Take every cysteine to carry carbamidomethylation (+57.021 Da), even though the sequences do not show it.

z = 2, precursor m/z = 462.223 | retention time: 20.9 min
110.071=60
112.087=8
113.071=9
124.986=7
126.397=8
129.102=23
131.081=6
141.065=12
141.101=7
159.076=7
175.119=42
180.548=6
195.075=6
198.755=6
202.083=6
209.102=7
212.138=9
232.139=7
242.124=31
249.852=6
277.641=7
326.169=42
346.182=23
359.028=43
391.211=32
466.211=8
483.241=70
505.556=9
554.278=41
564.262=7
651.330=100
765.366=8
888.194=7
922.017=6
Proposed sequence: ASNPAHNGR
Certainty: 99%
Monoisotopic mass: 922.4369 Da
Explained intensity: 72%
Backbone bonds with an ion: 7 of 8
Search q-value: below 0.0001
Protein's organism: Homo sapiens
Neutral mass: 922.431 Da
Residues the ladder does not order: A1-S2
Ions assigned: imm. H (110.07), imm. R-NH3 (112.09), a2 (131.08), b2-H2O (141.07), b2 (159.08), y1 (175.12), SN internal (202.08), AH internal (209.10), y2 (232.14), y4 2+ (242.12), y5 2+ (277.64), y6 2+ (326.17), y3 (346.18), y4-NH3 (466.21), y4 (483.24), y5 (554.28), y6 (651.33), y7 (765.37)

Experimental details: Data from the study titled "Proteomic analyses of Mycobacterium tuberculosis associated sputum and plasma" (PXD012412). Species in the dataset: Mycobacterium tuberculosis and Homo sapiens. Proteomic survey of sputum and blood plasma from people with active tuberculosis, latent tuberculosis and healthy individuals, aiming to find biomarkers that distinguish infection outcomes. The protease here was trypsin. Fragmentation by HCD; spectra measured on Q Exactive.